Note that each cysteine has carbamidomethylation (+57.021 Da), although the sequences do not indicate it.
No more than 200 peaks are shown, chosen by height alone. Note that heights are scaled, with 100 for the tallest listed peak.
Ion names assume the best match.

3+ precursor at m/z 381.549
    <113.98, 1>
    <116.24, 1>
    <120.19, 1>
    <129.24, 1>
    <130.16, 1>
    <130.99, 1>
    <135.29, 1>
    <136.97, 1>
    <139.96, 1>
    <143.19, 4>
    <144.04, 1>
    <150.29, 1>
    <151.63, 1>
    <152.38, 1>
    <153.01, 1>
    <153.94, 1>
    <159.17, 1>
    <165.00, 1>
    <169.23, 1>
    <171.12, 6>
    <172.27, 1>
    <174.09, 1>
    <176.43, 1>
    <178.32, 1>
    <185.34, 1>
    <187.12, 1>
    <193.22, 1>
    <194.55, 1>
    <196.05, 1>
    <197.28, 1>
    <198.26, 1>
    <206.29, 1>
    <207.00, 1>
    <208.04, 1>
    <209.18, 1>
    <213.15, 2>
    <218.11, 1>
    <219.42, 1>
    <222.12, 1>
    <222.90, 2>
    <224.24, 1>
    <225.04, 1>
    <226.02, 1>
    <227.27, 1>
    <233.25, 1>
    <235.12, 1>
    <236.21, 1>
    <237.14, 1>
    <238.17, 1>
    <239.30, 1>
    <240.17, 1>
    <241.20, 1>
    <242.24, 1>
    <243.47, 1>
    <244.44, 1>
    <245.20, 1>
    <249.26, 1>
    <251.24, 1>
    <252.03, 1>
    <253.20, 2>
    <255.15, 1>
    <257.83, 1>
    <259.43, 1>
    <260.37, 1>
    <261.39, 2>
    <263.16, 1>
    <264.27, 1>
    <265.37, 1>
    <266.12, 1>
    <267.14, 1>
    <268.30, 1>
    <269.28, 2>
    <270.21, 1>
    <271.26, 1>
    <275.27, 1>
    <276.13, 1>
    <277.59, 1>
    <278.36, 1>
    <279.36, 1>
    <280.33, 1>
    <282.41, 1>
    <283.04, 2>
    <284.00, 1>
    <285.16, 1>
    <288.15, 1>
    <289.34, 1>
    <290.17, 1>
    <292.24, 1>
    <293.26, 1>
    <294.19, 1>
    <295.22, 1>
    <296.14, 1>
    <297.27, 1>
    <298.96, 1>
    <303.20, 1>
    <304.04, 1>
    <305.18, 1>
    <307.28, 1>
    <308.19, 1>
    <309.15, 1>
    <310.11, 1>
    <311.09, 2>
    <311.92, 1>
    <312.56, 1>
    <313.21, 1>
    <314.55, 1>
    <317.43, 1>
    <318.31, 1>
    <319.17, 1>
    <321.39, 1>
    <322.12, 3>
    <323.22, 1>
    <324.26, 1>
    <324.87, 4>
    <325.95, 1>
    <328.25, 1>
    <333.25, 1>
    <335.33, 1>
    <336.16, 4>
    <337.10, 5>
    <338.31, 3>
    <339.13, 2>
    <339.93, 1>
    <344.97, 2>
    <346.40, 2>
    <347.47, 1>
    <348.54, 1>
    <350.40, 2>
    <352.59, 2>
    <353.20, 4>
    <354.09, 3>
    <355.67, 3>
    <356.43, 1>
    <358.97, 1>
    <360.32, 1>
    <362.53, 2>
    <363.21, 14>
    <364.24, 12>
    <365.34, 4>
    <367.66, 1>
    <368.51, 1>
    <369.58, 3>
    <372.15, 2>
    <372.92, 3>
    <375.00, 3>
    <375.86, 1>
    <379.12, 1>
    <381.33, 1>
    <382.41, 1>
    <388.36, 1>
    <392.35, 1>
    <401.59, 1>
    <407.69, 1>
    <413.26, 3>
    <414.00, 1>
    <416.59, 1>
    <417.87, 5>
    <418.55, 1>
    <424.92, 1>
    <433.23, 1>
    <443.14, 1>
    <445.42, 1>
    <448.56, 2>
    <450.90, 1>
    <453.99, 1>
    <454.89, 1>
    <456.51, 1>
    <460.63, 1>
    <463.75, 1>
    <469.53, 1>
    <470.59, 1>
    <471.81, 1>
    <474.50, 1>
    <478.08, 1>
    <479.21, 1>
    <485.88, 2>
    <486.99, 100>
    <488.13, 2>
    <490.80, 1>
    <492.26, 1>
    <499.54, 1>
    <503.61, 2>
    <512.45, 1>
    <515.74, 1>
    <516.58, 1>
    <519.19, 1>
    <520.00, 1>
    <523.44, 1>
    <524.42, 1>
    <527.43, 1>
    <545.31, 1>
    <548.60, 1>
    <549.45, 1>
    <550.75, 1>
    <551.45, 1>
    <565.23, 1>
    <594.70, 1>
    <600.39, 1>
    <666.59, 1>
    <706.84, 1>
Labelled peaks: none
Interpretation: unknown
Precursor neutral mass: 1141.625 Da

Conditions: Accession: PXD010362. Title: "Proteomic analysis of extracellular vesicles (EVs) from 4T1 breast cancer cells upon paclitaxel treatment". Species sampled: Mus musculus. Conditions of this sample: strain: 4T1; material: extracellular vesicles; treatment: vehicle (cremophor); time: 72 h; medium: EV-depleted medium with 5% FBS. The mass spectrometer used for acquisition was LTQ Orbitrap Elite. Expect fragment mass errors of up to 0.5 m/z.